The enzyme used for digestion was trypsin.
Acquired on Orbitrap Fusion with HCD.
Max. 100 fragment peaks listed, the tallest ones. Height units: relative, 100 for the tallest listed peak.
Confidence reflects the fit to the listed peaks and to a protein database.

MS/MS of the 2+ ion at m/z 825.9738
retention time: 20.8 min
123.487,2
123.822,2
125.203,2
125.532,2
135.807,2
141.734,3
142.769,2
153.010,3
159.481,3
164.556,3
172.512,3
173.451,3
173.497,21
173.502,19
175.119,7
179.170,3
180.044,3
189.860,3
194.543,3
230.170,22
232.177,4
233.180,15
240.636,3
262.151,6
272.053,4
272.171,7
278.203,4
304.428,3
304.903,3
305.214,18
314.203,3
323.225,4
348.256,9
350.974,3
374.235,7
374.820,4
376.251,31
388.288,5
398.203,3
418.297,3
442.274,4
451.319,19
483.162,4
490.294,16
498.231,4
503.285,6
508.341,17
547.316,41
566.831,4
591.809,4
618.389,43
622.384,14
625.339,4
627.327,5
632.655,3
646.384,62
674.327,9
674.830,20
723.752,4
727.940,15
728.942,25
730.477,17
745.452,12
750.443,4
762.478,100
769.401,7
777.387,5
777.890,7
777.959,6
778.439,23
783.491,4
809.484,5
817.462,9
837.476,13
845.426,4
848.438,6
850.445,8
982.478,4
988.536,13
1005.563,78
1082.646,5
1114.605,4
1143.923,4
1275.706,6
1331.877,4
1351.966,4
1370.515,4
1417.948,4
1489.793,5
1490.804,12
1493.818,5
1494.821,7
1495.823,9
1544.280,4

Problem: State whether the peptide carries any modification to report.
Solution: Yes. Modification list: a TMTpro tag on the N-terminus and a TMTpro tag on K11.

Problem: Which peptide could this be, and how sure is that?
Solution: {"[+304.2071]-ANGVPASQNGK[+304.2071]": "99%"}

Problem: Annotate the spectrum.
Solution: y1 at 451.319, y2 at 508.341, y3 at 622.384, y4 at 750.443, y5 at 837.476, y7 at 1005.563, y7(2+) at 503.285, y10 at 1275.706, b1 at 376.251, b2 at 490.294, b3 at 547.316, b4 at 646.384, y7-17 at 988.536, a1 at 348.256, a4 at 618.389, parent-17(2+) at 817.462, int(PASQN) at 498.231, whole tag at 305.214

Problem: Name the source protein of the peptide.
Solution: Nucleolar and coiled-body phosphoprotein 1 (Nolc1, P41777), residues 552 to 562.